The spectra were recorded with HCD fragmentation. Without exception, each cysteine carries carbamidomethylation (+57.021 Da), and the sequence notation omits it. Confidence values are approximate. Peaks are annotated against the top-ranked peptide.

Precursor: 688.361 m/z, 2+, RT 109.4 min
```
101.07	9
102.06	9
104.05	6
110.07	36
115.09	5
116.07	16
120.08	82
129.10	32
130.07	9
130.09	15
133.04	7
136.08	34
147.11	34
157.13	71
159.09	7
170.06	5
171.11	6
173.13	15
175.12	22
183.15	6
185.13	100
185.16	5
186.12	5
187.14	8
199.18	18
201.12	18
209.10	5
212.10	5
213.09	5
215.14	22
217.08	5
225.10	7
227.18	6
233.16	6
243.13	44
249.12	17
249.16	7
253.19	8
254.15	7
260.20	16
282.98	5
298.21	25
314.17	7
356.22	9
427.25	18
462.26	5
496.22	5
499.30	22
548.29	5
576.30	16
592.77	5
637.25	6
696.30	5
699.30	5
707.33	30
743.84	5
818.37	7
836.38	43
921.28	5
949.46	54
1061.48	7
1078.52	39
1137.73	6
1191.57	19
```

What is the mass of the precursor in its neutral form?
Subtract 1.00728 from the m/z and multiply the result by 2: 1374.707 Da.

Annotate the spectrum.
102.06 imm(E) | 104.05 imm(M) | 129.10 y1-H2O | 130.09 y1-NH3 | 147.11 y1 | 157.13 a2 | 185.13 b2 | 199.18 int(LL-CO) | 215.14 int(LE-CO) | 227.18 int(LL) | 243.13 int(LE) | 260.20 y2 | 298.21 b3 | 356.22 int(LLE) | 427.25 b4 | 462.26 y4 | 576.30 y5 | 707.33 y6 | 818.37 y7-H2O | 836.38 y7 | 949.46 y8 | 1061.48 y9-NH3 | 1078.52 y9

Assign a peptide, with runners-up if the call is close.
ALLELEMNSDLK (99%)

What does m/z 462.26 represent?
m/z 462.26: y4, the last 4 residues (SDLK), charge 1+.

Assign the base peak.
At m/z 185.13: b2, corresponding to the first 2 residues (AL), charge 1+.